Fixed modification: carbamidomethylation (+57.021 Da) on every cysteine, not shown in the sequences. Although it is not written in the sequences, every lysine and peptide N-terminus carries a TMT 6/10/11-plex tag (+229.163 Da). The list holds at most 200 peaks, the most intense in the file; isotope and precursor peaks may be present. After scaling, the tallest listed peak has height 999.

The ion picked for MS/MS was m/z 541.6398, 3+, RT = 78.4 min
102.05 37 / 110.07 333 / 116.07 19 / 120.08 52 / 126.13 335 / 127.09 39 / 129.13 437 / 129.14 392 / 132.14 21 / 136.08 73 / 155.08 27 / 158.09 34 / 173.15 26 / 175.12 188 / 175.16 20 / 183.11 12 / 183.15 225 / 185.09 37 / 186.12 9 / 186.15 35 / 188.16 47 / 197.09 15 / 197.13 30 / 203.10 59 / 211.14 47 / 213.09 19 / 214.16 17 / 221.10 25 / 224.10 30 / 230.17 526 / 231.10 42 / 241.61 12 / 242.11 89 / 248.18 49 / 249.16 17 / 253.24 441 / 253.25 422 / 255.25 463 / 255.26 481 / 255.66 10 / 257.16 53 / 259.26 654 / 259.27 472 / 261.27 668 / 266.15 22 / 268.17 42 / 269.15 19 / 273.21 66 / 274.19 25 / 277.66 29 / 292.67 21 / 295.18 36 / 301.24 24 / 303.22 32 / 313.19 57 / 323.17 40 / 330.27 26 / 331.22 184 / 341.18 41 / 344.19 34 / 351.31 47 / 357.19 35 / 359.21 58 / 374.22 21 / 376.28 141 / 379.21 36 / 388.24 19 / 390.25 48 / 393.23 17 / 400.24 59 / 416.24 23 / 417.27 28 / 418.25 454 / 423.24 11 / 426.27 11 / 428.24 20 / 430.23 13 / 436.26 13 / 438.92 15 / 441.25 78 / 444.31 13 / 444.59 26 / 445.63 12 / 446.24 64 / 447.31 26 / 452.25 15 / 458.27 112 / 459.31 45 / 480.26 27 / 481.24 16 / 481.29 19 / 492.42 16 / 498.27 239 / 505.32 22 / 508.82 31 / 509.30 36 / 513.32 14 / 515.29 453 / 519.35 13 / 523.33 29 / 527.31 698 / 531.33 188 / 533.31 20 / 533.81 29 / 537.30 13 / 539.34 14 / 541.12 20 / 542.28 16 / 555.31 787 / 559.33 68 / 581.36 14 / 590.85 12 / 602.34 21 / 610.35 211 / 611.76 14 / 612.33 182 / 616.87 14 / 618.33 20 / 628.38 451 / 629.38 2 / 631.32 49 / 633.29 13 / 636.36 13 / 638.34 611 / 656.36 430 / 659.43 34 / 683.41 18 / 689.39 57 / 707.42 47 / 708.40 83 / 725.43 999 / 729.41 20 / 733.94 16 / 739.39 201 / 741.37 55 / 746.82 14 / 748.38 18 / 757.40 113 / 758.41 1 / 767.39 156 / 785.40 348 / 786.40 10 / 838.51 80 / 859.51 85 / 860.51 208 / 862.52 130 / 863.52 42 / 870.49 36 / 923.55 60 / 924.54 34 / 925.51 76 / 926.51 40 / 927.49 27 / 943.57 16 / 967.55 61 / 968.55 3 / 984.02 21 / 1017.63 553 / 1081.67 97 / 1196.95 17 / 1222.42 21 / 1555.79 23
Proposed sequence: TSHTEIPIGPSVR
Estimated confidence: very strong
Other contenders: none
Theoretical neutral mass: 1621.8991 Da | Precursor error: -0.9 ppm | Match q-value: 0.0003 | Observed mass: 1621.898 Da
Fragment assignments: 102.05: E immonium; 110.07: H immonium; 126.13: reporter; 127.09: int. GP-CO; 129.13: reporter; 129.14: reporter; 155.08: int. GP; 158.09: y1-NH3; 175.12: y1; 183.15: int. IP-CO; 185.09: int. PS; 203.10: int. TE-CO; 211.14: int. IP; 213.09: int. TE-H2O; 224.10: int. GPS-H2O; 230.17: cleaved tag; 231.10: int. TE; 242.11: int. GPS; 257.16: y2-NH3; 268.17: int. PIG; 269.15: b3-H2O²⁺; 274.19: y2; 303.22: a1; 331.22: b1; 341.18: int. GPSV; 344.19: y3-NH3; 390.25: a2; 400.24: b2-H2O; 418.25: b2; 441.25: y4-NH3; 452.25: int. PIGPS; 458.27: y4; 481.24: int. HTEI; 498.27: b7²⁺; 515.29: y5; 527.31: a3; 537.30: b3-H2O; 555.31: b3; 628.38: y6; 629.38: y6+i; 638.34: b4-H2O; 656.36: b4; 707.42: y7-H2O; 708.40: y7-NH3; 725.43: y7; 757.40: a5; 758.41: a5+i; 767.39: b5-H2O; 785.40: b5; 786.40: b5+i; 838.51: y8; 967.55: y9; 968.55: y9+i

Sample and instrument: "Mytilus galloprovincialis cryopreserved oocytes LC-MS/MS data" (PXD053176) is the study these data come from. Biological source: Mytilus galloprovincialis. Sample details: material: oocytes; multiplexed conditions: seawater control, DMSO 1.5 M, ethylene glycol 1.5 M, each cryoprotectant with flash freezing or monitored slow freezing; fraction: 4. The peptides result from digestion with trypsin. Note that the instrument was LTQ Orbitrap Elite.